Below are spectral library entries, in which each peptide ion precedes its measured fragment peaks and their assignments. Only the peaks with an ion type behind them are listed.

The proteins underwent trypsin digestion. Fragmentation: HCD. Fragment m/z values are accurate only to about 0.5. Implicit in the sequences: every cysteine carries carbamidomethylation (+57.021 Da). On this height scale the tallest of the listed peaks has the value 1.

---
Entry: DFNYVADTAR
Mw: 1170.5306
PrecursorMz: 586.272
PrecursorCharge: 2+
productMz: [120.24, 136.16, 175.27, 235.16, 263.13, 347.27, 523.18, 533.37, 632.47, 909.47]
int: [0.41, 0.17, 0.51, 0.73, 0.22, 0.53, 0.20, 0.67, 1.00, 0.23]
ann: ["imm(F)", "imm(Y)", "y(1)", "a(2)", "b(2)", "y(3)", "b(4)-NH3", "y(5)", "y(6)", "y(8) or b(8)-NH3"]
P(correct): 0.99